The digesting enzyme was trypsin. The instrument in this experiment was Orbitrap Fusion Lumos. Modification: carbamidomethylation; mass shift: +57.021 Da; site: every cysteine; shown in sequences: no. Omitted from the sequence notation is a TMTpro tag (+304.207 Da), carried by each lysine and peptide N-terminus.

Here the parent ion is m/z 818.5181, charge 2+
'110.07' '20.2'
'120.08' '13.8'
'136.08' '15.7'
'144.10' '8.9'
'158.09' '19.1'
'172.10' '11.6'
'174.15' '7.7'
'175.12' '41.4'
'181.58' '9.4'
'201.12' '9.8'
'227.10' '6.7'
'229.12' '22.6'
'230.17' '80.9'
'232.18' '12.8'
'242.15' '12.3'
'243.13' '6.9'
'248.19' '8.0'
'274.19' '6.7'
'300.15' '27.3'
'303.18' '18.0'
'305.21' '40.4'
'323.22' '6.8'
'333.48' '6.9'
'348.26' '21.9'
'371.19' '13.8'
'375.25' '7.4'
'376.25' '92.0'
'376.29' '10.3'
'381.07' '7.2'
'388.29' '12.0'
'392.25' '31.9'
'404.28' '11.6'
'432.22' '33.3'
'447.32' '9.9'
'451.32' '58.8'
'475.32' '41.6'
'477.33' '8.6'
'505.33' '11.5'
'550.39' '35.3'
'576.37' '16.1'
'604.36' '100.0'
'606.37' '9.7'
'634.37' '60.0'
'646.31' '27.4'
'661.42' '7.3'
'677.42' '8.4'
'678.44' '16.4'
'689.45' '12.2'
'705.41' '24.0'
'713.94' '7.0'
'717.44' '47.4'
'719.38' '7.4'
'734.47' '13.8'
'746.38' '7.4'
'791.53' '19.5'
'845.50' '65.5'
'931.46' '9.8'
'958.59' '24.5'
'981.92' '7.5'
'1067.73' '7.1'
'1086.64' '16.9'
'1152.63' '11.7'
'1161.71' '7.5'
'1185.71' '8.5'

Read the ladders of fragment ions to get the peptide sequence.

At charge 2+, a precursor m/z of 818.5181 gives a neutral mass of 1635.022 Da.

y series (read from the C-terminus; start 19.018, water plus a proton):
y1 451.32: +432.30 = K(+304.21)
y2 550.39: +99.07 = V
y3 678.44: +128.05 = Q
y4 791.53: +113.09 = L/I
y 1161.71: +370.18 = a stretch that the mass alone does not identify
What is left from the last y ion to MH+: 474.32 = perhaps A + V, or G + L/I, after taking off the terminal +304.21 (order unknown)

b series, reading in from the N-terminus, initial value a proton (1.007):
b1 376.25: +375.24 = A with the terminal +304.21
b2 475.32: +99.07 = V
b3 604.36: +129.04 = E
b4 717.44: +113.08 = L/I
b5 845.50: +128.06 = Q
b6 958.59: +113.09 = L/I
b7 1086.64: +128.05 = Q
b8 1185.71: +99.07 = V
Going from the last b ion to the whole peptide (MH+ minus water): 432.31 = K(+304.21)

The assignment is AVELQLQVK, and calculation gives its mass as 1635.022 Da. The ladders do not distinguish L from I.

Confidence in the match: 0.99
Ions assigned:
| m/z | ion |
|---|---|
| 201.12 | internal VE-CO |
| 229.12 | internal VE |
| 242.15 | internal LQ |
| 243.13 | internal EL |
| 305.21 | cleaved tag |
| 348.26 | a1 |
| 371.19 | internal ELQ |
| 376.25 | b1 |
| 447.32 | a2 |
| 451.32 | y1 |
| 475.32 | b2 |
| 550.39 | y2 |
| 576.37 | a3 |
| 604.36 | b3 |
| 661.42 | y3-NH3 |
| 678.44 | y3 |
| 689.45 | a4 |
| 717.44 | b4 |
| 791.53 | y4 |
| 845.50 | b5 |
| 958.59 | b6 |
| 1086.64 | b7 |
| 1161.71 | y7 |
| 1185.71 | b8 |